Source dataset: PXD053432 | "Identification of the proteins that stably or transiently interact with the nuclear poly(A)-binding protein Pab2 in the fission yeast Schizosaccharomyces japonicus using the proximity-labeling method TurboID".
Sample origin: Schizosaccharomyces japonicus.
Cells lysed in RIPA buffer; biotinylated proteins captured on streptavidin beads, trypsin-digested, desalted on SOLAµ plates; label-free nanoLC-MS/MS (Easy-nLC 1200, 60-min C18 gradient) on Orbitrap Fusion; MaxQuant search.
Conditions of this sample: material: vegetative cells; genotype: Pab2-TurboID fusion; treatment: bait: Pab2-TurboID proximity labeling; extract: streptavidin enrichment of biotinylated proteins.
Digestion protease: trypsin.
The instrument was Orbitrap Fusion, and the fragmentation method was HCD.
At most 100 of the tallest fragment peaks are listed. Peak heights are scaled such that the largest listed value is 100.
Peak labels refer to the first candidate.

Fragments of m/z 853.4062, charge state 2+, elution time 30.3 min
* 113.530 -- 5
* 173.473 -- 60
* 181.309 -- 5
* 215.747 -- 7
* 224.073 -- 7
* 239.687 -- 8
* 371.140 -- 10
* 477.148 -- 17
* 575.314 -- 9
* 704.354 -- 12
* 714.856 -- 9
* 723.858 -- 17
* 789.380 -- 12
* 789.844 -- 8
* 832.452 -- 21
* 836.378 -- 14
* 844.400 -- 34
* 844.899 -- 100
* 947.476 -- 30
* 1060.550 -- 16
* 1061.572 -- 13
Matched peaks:
371.140: b3-18
575.314: y5
704.354: y6
714.856: y12-17^2+
832.452: y7
844.400: p-18^2+
844.899: p-17^2+
947.476: y8
1060.550: y9
Candidates, best first:
1) EMQEQLDKESEALR 0.90
Elemental formula: C69H116N20O28S
Precursor error: -0.6 ppm
Explained intensity: 58%
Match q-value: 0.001
Protein match: Poly(A) binding protein Pab2 (pab2, B6K794)
Measured neutral mass: 1704.798 Da